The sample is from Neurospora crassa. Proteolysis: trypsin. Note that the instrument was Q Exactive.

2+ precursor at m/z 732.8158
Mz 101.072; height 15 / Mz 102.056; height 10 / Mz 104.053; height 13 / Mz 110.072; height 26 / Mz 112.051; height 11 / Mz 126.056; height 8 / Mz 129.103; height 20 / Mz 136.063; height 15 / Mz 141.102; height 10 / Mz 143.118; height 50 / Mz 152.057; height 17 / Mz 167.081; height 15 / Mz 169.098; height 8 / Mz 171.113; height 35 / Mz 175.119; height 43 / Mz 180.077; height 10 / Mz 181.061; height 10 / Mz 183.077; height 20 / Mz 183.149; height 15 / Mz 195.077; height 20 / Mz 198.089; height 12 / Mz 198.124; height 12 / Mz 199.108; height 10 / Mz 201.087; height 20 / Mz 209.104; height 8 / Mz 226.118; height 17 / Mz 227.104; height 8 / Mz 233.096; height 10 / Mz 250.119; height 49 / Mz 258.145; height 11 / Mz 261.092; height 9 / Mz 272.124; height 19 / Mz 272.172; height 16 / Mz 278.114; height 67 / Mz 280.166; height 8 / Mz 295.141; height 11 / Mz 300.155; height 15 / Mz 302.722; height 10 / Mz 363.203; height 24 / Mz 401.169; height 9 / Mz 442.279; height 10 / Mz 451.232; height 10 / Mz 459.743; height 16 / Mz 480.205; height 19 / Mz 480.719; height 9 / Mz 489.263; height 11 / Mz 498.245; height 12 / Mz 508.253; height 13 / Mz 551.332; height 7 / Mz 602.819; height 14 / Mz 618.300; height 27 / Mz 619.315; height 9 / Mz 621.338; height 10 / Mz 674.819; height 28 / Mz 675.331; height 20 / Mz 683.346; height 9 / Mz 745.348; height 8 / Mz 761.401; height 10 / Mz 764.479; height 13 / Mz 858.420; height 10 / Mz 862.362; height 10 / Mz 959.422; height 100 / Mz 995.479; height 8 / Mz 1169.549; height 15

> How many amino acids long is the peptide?
Its length is 11 residues.

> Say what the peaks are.
175.119 -> y1 | 489.263 -> y3 | 618.300 -> y4 | 862.362 -> y6 | 959.422 -> y7 | 480.205 -> y7++ | 1169.549 -> y9 | 198.089 -> b2-H3PO4 | 295.141 -> b3-H3PO4 | 101.072 -> a1 | 102.056 -> imm. E

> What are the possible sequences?
1) QS(+79.97)PLPEDEWQR (prob. 90%)

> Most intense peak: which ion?
m/z 959.422 is assigned as y7, that is, the last 7 residues (PEDEWQR), charge 1+.

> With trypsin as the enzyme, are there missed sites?
No missed cleavages.

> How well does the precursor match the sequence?
That is an error of +6.0 ppm, since the calculated m/z is 732.8114.

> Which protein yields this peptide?
Eukaryotic translation initiation factor 3 subunit H (eif3h, Q7S9Y9), residues 301 to 311.